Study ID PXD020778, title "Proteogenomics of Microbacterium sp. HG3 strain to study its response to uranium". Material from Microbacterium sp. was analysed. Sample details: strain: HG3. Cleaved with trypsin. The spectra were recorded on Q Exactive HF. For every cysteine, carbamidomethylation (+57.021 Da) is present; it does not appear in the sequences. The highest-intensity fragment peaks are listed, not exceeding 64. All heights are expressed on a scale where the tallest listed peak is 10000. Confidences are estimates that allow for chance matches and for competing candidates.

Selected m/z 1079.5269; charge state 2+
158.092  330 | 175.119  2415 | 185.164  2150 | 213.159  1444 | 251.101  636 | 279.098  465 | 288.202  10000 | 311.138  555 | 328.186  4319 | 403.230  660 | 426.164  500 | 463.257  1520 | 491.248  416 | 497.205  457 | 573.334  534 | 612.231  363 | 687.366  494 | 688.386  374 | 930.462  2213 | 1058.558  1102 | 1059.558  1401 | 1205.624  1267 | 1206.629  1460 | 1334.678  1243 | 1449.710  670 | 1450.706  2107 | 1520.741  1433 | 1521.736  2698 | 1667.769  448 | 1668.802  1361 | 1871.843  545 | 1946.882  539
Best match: LVDYFADEFKNENGIDLR
Match confidence: very high
Not ruled out: nothing close
Modified residues: none
Elemental formula: C97H144N24O32
Mass error: +0.6 ppm
Cleavages seen: 13 of 17
Order not shown by the fragments: L1-V2, N11-N13, G14-I15
Peak identities:
158.092,y1-NH3
175.119,y1
185.164,a2
213.159,b2
251.101,internal-DY-CO
279.098,internal-DY
288.202,y2
311.138,internal-YF
328.186,b3
403.230,y3
426.164,internal-DYF
463.257,a4
491.248,b4
497.205,internal-DYFA
573.334,y5
930.462,y8
1058.558,y9
1059.558,y9 M+1
1205.624,y10
1206.629,y10 M+1
1334.678,y11
1449.710,y12
1520.741,y13